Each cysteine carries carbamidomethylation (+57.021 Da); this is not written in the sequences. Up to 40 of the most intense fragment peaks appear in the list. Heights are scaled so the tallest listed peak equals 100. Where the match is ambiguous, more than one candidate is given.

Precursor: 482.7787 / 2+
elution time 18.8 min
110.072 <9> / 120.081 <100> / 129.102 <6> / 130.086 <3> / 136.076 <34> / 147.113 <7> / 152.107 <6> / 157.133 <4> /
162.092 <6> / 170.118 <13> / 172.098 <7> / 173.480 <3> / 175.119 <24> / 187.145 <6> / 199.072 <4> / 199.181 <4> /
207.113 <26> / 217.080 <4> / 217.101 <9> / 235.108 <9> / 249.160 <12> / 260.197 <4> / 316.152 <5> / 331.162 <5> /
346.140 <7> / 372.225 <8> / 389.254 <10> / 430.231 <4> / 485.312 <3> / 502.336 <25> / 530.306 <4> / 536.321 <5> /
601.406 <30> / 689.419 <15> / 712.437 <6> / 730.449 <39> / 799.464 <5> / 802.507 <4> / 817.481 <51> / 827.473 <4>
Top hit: FSEVLK[hydroxyisobutyryl]R (good)
Chemical formula: C44H73N11O13
Monoisotopic mass: 963.5389 Da
Mass error: +4.1 ppm
Bonds covered: 6 of 6
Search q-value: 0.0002
Protein: Creatine kinase B-type (Ckb, Q04447)
Protein's organism: Mus musculus
Residues whose order the peaks leave open: none
Fragment matches: 120.081 Imm-F | 175.119 y(1) | 207.113 a(2) | 235.108 b(2) | 316.152 internal-SEV | 346.140 b(3)-H2O | 372.225 y(2)-NH3 | 389.254 y(2) | 485.312 y(3)-NH3 | 502.336 y(3) | 601.406 y(4) | 712.437 y(5)-H2O | 730.449 y(5) | 799.464 y(6)-H2O | 817.481 y(6)

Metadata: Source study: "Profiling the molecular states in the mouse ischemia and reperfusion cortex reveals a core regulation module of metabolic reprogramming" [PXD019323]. The sample originates from Mus musculus. For digestion, trypsin was used. Data were collected with HCD fragmentation on Q Exactive Plus.